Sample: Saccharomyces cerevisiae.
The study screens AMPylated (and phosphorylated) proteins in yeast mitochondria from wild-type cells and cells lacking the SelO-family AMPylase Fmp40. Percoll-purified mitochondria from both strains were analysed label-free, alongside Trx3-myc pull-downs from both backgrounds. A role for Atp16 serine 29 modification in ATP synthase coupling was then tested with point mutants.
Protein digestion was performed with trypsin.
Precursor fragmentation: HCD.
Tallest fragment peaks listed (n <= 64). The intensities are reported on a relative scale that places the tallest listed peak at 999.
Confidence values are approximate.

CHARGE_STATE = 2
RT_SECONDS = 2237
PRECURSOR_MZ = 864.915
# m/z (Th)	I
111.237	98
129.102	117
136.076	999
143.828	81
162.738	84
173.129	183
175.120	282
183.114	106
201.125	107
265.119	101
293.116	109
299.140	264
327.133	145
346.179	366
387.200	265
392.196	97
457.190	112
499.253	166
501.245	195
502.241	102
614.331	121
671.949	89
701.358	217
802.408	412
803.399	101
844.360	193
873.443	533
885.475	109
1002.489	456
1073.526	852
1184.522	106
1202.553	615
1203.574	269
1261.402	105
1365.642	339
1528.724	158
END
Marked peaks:
mz,ion
175.120,y1 +R
387.200,y3 +PD
501.245,y4 +N
614.331,y5 +I
701.358,y6 +S
802.408,y7 +T
873.443,y8 +A
1002.489,y9 +E
1073.526,y10 +A
1202.553,y11 +E
1365.642,y12 +Y
201.125,b2 +VT
183.114,b2-H2O
346.179,b3-H2O
173.129,a2
265.119,int. TY
293.116,int. YE
299.140,int. YY-CO
327.133,int. YY
136.076,immonium Y
Suggested sequence: VTYYEAEATSINPDR
Conf.: 99%
Molecular formula: C75H113N19O28; Calculated mass: 1727.8002 Da; Bonds covered: 12 of 14; Protein: Rotenone-insensitive NADH-ubiquinone oxidoreductase, mitochondrial (NDI1, P32340); Taxon: Saccharomyces cerevisiae; Precursor neutral mass: 1727.815 Da